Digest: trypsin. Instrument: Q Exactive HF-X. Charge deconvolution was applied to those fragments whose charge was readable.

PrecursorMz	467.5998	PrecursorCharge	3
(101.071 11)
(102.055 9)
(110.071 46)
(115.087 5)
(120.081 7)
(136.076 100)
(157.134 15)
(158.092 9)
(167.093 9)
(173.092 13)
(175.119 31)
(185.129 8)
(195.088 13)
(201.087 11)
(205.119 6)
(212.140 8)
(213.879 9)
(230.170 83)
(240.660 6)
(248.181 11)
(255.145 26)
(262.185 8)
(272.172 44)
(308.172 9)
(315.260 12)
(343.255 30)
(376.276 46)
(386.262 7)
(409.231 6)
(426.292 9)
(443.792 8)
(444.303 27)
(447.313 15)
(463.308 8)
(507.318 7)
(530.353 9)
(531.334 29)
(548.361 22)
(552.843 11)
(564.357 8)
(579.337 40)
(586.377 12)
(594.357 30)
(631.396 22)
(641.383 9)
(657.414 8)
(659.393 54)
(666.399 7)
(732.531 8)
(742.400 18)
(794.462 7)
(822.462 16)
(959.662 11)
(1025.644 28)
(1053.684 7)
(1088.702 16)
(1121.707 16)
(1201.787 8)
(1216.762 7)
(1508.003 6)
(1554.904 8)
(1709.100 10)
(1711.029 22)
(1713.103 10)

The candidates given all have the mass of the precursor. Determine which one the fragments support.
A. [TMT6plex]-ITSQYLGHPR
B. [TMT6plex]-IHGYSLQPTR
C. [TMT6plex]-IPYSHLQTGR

A

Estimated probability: 99%
Interpreted peaks:
imm Q	101.071
imm H	110.071
imm Y	136.076
y1-NH3	158.092
internal GH-CO	167.093
y1	175.119
internal GH	195.088
y3++	205.119
cleaved tag	230.170
y2-NH3	255.145
y2	272.172
internal LGH	308.172
a1	315.260
b1	343.255
y3	409.231
b2-H2O	426.292
b2	444.303
b3	531.334
y5	579.337
a4	631.396
b4-H2O	641.383
b4	659.393
y6	742.400
a5	794.462
b5	822.462